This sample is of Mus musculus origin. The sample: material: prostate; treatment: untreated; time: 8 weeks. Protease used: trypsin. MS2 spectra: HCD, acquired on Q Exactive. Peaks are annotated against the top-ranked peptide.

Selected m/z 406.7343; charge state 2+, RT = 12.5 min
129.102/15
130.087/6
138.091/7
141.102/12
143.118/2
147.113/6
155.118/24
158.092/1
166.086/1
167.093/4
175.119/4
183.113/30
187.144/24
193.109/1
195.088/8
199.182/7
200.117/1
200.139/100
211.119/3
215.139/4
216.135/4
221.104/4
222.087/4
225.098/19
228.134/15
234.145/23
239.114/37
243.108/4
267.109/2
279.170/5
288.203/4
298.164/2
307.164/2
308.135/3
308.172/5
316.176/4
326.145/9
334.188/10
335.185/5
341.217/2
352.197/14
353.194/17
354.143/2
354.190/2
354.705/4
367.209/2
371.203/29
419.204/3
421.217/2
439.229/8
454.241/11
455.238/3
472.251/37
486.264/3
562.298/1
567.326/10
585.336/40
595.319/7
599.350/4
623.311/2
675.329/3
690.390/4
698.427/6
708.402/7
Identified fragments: 147.11 y1; 234.15 y2; 371.20 y3; 472.25 y4; 585.34 y5; 228.13 b2; 341.22 b3; 129.10 y1-18; 130.09 y1-17; 216.14 y2-18; 353.19 y3-18; 454.24 y4-18; 567.33 y5-18; 562.30 b5-17; 200.14 a2; 187.14 int. IT-28; 211.12 int. TH-28; 215.14 int. IT; 221.10 int. TH-18; 225.10 int. HS; 239.11 int. TH; 308.14 int. THS-18; 326.15 int. THS; 334.19 int. ITH-18; 352.20 int. ITH; 439.23 int. ITHS
Peptide call: NLITHSK - firm
Mods: none | Monoisotopic mass: 811.4552 Da | Precursor mass error: -1.4 ppm | Share of listed intensity explained: 70% | Bonds covered: 5 of 6 | Neutral mass: 811.454 Da